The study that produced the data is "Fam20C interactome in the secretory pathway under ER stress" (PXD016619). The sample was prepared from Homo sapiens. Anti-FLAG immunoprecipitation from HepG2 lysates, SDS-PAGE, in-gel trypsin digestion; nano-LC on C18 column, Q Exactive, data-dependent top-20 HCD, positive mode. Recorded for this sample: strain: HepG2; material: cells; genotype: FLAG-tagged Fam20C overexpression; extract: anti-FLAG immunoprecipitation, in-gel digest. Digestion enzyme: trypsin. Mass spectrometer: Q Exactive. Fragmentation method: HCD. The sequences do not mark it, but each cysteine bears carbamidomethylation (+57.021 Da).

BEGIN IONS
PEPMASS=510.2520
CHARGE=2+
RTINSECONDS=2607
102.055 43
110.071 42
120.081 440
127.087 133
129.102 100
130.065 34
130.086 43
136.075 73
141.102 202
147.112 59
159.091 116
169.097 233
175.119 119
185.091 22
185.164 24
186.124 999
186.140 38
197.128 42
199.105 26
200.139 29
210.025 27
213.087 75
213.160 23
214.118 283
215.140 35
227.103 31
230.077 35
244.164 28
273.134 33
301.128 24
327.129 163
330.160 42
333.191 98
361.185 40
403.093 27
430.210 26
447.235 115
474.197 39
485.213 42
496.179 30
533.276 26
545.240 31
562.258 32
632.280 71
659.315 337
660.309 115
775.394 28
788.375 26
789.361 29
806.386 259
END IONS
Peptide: NVFPDNWK [very strong, 99%]
Modified residues: none
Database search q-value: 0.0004
Protein match: Serine/threonine-protein kinase 3 (STK3, Q13188)
Protein positions: 423-430
Taxon: Homo sapiens
Identified fragments: 120.081 (imm. F), 129.102 (y(1)-H2O+), 130.086 (y(1)-NH3+), 147.112 (y(1)+), 159.091 (imm. W), 185.091 (PD-CO internal), 186.124 (a(2)+), 213.087 (PD internal), 214.118 (b(2)+), 230.077 (DN internal), 273.134 (NW-CO internal), 301.128 (NW internal), 327.129 (PDN internal), 330.160 (y(5)++), 333.191 (y(2)+), 361.185 (b(3)+), 430.210 (y(3)-NH3+), 447.235 (y(3)+), 474.197 (FPDN internal), 545.240 (y(4)-NH3+), 562.258 (y(4)+), 659.315 (y(5)+), 788.375 (y(6)-H2O+), 789.361 (y(6)-NH3+), 806.386 (y(6)+)